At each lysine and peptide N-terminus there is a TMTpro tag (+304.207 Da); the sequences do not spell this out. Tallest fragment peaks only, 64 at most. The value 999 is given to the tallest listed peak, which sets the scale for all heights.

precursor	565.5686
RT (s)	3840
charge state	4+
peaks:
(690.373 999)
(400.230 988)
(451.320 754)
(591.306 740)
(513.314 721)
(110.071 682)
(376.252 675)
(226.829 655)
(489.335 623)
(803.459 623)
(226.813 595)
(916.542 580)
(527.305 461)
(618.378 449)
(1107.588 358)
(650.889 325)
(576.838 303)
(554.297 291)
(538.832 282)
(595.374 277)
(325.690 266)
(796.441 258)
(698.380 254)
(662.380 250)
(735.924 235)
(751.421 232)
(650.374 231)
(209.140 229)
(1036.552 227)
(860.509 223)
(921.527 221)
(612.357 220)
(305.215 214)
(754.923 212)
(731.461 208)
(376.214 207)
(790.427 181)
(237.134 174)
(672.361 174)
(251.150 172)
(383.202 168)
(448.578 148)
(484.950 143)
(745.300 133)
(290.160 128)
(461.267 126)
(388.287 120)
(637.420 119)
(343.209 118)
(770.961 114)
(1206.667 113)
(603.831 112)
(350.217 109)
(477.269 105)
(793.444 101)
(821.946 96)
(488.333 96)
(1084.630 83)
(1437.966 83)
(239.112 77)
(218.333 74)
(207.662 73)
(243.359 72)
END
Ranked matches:
* DGNVIIHVAN(deam)GITHIGPAR, firm
Elemental formula: C93[13C]7H164N28[15N]2O29
Monoisotopic mass: 2258.2456 Da
Intensity explained: 62%
Measured neutral mass: 2258.245 Da
Assignments:
| m/z | ion |
|---|---|
| 343.209 | y3 +PAR |
| 400.230 | y4 +G |
| 513.314 | y5 +I |
| 650.374 | y6 +H |
| 325.690 | y6++ |
| 751.421 | y7 +T |
| 376.214 | y7++ |
| 921.527 | y9 +GI |
| 461.267 | y9++ |
| 1036.552 | y10 +N(deam) |
| 1107.588 | y11 +A |
| 554.297 | y11++ |
| 1206.667 | y12 +V |
| 603.831 | y12++ |
| 672.361 | y13++ +H |
| 448.578 | y13+++ |
| 591.306 | b3 +DGN |
| 690.373 | b4 +V |
| 803.459 | b5 +I |
| 916.542 | b6 +I |
| 527.305 | b7++ +H |
| 576.838 | b8++ +V |
| 612.357 | b9++ +A |
| 698.380 | b11++ +N(deam)G |
| 754.923 | b12++ +I |
| 383.202 | y4-NH3 |
| 796.441 | b13-H2O++ |
| 662.380 | a4 |
| 209.140 | int. HV-CO |
| 237.134 | int. HV |
| 239.112 | int. TH |
| 251.150 | int. IH |
| 350.217 | int. IHV |
| 110.071 | immonium H |
| 305.215 | tag ion |

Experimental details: Proteolysis: trypsin. Acquired on Orbitrap Fusion Lumos.